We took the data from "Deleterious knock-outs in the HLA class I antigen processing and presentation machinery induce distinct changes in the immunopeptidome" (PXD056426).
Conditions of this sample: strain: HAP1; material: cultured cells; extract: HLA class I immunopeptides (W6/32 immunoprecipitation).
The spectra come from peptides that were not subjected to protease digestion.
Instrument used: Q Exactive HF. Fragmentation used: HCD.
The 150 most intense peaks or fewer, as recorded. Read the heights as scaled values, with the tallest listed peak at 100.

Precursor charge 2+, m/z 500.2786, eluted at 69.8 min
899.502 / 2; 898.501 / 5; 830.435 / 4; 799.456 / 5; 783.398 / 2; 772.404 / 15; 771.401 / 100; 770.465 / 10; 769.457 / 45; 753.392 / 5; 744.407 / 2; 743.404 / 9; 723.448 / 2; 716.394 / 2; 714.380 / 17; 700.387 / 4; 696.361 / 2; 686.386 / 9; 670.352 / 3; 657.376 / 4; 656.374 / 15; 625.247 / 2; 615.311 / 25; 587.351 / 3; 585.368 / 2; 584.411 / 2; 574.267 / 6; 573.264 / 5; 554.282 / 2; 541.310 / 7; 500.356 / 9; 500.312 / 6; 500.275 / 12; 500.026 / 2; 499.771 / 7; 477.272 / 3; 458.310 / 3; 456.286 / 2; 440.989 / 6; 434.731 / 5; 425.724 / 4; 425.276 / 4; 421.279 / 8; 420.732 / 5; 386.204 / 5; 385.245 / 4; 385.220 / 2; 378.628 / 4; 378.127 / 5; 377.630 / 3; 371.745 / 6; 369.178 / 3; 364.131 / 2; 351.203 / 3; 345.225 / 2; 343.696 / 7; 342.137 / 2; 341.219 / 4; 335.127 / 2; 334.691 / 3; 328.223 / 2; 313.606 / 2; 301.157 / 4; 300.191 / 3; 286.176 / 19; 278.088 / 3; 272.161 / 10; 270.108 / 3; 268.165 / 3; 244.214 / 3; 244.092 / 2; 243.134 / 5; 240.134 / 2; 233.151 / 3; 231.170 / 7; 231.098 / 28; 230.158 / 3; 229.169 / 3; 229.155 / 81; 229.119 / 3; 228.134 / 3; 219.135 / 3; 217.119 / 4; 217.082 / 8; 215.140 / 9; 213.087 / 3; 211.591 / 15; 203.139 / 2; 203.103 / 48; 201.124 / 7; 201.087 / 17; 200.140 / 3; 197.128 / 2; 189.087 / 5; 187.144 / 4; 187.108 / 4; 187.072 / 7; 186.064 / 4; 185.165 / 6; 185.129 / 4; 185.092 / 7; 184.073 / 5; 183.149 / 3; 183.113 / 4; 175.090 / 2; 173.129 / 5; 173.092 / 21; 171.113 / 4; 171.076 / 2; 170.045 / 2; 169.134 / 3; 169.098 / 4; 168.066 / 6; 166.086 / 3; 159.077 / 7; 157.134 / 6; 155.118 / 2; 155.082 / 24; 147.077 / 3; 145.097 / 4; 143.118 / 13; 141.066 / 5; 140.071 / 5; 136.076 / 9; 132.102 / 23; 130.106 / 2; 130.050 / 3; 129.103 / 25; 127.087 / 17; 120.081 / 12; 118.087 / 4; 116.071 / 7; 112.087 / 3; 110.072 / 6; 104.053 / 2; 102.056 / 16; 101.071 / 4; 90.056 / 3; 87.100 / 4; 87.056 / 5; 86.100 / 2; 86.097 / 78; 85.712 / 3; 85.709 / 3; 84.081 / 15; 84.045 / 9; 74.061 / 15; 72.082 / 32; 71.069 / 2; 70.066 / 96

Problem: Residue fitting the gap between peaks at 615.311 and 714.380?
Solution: Delta = 99.069; match: valine (V) (residue mass 99.068).

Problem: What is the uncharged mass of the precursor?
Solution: In daltons, 998.543, from (m/z − 1.00728) × 2.

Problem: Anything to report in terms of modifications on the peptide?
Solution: Modifications to report: none.

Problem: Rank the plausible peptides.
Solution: TEIRDVGPL
Estimated confidence: confident

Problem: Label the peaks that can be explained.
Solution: 70.066 imm(P), 71.069 imm(P) 13C, 72.082 imm(V), 74.061 a1, 84.045 imm(E-H2O), 86.097 imm(L/I), 87.100 imm(L/I) 13C, 102.056 imm(E), 112.087 imm(R-NH3), 127.087 internal-GP-CO, 132.102 y1, 155.082 internal-GP, 203.103 a2, 213.087 b2-H2O, 215.140 internal-EI-CO, 229.155 y2, 230.158 y2 13C, 231.098 b2, 243.134 internal-EI, 268.165 y3-H2O, 286.176 y3, 369.178 internal-DVGP, 385.220 internal-IRD, 385.245 y4, 386.204 b7^2+, 425.724 b8-H2O^2+, 434.731 b8^2+, 500.275 prec^2+, 615.311 b5, 656.374 y6, 657.376 y6 13C, 686.386 a6, 714.380 b6, 743.404 a7, 744.407 a7 13C, 753.392 b7-H2O, 769.457 y7, 770.465 y7 13C, 771.401 b7, 772.404 b7 13C, 898.501 y8, 899.502 y8 13C

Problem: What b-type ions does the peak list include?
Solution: b2, b5, b6, b7 and b8.

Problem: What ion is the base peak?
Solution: The peak at m/z 771.401 is the ion b7, which here means the first 7 residues (TEIRDVG), charge 1+.